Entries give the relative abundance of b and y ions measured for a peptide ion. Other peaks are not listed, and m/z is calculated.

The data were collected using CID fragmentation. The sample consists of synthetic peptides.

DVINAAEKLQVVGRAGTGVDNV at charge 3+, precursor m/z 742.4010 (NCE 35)
[
215.103 / 0.01 (b2)
232.129 / 0.01 (y2)
328.187 / 0.02 (b3)
347.156 / 0.07 (y3)
421.224 / 0.01 (b8++)
442.230 / 0.03 (b4)
446.225 / 0.02 (y4)
473.241 / 0.01 (y10++)
477.766 / 0.07 (b9++)
503.246 / 0.04 (y5)
513.267 / 0.05 (b5)
522.775 / 0.04 (y11++)
541.796 / 0.09 (b10++)
572.309 / 0.03 (y12++)
584.304 / 0.04 (b6)
591.330 / 0.22 (b11++)
604.294 / 0.06 (y6)
636.339 / 0.06 (y13++)
640.864 / 0.27 (b12++)
661.315 / 0.09 (y7)
669.375 / 0.20 (b13++)
692.881 / 0.03 (y14++)
713.346 / 0.08 (b7)
732.352 / 0.09 (y8)
747.425 / 0.03 (b14++)
782.944 / 0.32 (b15++)
811.455 / 0.21 (b16++)
821.450 / 0.02 (y16++)
841.441 / 0.03 (b8)
861.979 / 0.25 (b17++)
888.453 / 0.02 (y9)
890.489 / 0.11 (b18++)
892.487 / 0.02 (y18++)
940.023 / 1.00 (b19++)
945.475 / 0.11 (y10)
949.508 / 0.08 (y19++)
954.525 / 0.03 (b9)
997.537 / 0.25 (b20++)
1006.050 / 0.02 (y20++)
1044.543 / 0.05 (y11)
1082.584 / 0.05 (b10)
1143.612 / 0.02 (y12)
1181.652 / 0.07 (b11)
1271.670 / 0.01 (y13)
1280.721 / 0.02 (b12)
1337.742 / 0.01 (b13)
1493.844 / 0.01 (b14)
1722.950 / 0.01 (b17)
]

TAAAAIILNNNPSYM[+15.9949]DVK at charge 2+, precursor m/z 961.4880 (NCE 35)
[
315.166 / 0.01 (b4)
361.208 / 0.07 (y3)
386.203 / 0.08 (b5)
499.287 / 0.18 (b6)
508.244 / 0.21 (y4)
542.242 / 0.01 (y9++)
599.264 / 0.02 (y10++)
612.372 / 0.28 (b7)
671.307 / 0.12 (y5)
712.348 / 0.01 (y12++)
725.456 / 0.22 (b8)
758.339 / 0.10 (y6)
768.890 / 0.01 (y13++)
804.409 / 0.01 (y14++)
839.499 / 0.16 (b9)
855.392 / 1.00 (y7)
875.446 / 0.02 (y16++)
953.541 / 0.14 (b10)
969.435 / 0.14 (y8)
1067.584 / 0.54 (b11)
1083.478 / 0.33 (y9)
1164.637 / 0.04 (b12)
1197.521 / 0.59 (y10)
1251.669 / 0.06 (b13)
1310.604 / 0.39 (y11)
1414.733 / 0.14 (b14)
1423.689 / 0.29 (y12)
1536.773 / 0.05 (y13)
1561.768 / 0.09 (b15)
1607.810 / 0.01 (y14)
1676.795 / 0.03 (b16)
1678.847 / 0.01 (y15)
1775.863 / 0.09 (b17)
]

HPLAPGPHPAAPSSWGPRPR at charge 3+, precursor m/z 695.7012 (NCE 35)
[
210.124 / 0.01 (b4++)
235.119 / 0.05 (b2)
258.650 / 0.01 (b5++)
263.166 / 0.01 (y4++)
272.172 / 0.01 (y2)
287.161 / 0.01 (b6++)
291.677 / 0.01 (y5++)
335.687 / 0.01 (b7++)
348.203 / 0.01 (b3)
384.717 / 0.01 (y6++)
404.217 / 0.01 (b8++)
419.240 / 0.02 (b4)
428.233 / 0.01 (y7++)
428.273 / 0.01 (y3)
452.743 / 0.01 (b9++)
471.749 / 0.01 (y8++)
488.262 / 0.01 (b10++)
516.293 / 0.01 (b5)
520.275 / 0.01 (y9++)
523.780 / 0.01 (b11++)
525.326 / 0.01 (y4)
555.794 / 0.01 (y10++)
572.307 / 0.01 (b12++)
573.314 / 0.01 (b6)
582.347 / 0.01 (y5)
591.312 / 0.01 (y11++)
615.823 / 0.01 (b13++)
639.839 / 0.03 (y12++)
659.339 / 0.01 (b14++)
670.367 / 0.01 (b7)
708.368 / 0.01 (y13++)
752.378 / 0.01 (b15++)
756.895 / 0.02 (y14++)
768.426 / 0.01 (y6)
780.889 / 0.01 (b16++)
785.405 / 0.05 (y15++)
807.426 / 0.01 (b8)
829.415 / 0.01 (b17++)
833.932 / 0.48 (y16++)
855.458 / 0.01 (y7)
869.450 / 1.00 (y17++)
904.479 / 0.01 (b9)
907.466 / 0.01 (b18++)
925.992 / 0.54 (y18++)
942.490 / 0.01 (y8)
955.992 / 0.01 (b19++)
974.519 / 0.12 (y19++)
975.516 / 0.04 (b10)
1039.543 / 0.02 (y9)
1046.553 / 0.01 (b11)
1110.580 / 0.01 (y10)
1181.617 / 0.01 (y11)
1230.638 / 0.01 (b13)
1278.670 / 0.01 (y12)
1317.670 / 0.01 (b14)
1512.782 / 0.01 (y14)
]